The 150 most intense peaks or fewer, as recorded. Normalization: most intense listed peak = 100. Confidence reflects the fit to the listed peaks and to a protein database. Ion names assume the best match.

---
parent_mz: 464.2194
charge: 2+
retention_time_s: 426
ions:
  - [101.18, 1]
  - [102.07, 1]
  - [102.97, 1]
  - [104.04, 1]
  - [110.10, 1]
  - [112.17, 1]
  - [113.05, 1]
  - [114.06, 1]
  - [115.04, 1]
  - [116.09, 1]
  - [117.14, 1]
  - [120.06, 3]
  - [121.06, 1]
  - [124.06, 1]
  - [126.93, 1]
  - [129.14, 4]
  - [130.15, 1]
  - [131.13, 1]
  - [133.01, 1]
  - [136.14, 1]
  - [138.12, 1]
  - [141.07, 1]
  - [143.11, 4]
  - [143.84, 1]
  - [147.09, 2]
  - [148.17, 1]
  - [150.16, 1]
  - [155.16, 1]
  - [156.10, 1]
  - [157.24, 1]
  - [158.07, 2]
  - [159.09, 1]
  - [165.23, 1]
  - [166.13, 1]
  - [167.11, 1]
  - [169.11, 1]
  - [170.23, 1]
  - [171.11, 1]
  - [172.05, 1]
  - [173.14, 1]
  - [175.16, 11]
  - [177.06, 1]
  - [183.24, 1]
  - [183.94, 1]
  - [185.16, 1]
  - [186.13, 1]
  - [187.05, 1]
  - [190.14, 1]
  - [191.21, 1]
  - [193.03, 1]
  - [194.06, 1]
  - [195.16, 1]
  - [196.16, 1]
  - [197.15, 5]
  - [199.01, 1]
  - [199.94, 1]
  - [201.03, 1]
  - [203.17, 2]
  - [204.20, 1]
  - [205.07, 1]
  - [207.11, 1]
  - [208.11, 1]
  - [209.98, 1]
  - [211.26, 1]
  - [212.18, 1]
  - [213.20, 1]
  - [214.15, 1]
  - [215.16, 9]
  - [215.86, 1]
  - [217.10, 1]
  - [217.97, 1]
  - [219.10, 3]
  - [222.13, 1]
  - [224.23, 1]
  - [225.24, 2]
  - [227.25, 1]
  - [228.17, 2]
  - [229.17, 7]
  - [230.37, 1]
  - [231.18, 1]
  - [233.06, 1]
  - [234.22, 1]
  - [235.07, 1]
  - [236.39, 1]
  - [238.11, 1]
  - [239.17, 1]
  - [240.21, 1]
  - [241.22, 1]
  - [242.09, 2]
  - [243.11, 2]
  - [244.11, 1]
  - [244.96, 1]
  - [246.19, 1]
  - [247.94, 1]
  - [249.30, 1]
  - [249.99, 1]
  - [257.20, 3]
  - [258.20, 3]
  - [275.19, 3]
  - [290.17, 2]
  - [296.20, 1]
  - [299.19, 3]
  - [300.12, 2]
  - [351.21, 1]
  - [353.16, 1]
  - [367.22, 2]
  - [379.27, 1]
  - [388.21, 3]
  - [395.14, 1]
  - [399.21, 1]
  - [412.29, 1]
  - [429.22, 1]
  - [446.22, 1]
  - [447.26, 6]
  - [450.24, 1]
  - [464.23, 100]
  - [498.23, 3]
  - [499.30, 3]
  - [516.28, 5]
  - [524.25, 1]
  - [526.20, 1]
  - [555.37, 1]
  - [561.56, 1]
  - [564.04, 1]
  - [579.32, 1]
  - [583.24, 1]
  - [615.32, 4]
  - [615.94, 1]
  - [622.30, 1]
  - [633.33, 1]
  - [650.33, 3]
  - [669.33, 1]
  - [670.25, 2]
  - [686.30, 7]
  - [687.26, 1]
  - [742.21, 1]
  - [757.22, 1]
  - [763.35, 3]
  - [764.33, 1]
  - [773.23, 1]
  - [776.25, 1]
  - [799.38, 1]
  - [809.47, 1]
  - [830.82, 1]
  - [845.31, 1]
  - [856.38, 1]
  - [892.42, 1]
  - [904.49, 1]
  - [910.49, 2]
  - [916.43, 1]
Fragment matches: 175.16 -> y1; 120.06 -> imm F; 258.20 -> b2; 158.07 -> y1-NH3; 670.25 -> y6; 240.21 -> b2-H2O; 379.27 -> y3; 583.24 -> y5; 526.20 -> y4; 799.38 -> y7; 101.18 -> a1
Top hit: QESGFGFR (0.90)
Mods: none
Intensity explained: 9%
Cleavages seen: 6 of 7
Residues the ladder does not order: G6-F7

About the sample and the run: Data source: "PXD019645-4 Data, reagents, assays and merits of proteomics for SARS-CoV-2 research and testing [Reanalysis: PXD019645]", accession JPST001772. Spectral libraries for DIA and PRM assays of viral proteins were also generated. The proteins were cleaved with trypsin. MS instrument: Orbitrap Fusion Lumos. The fragment scans are low resolution (about ±0.5 m/z).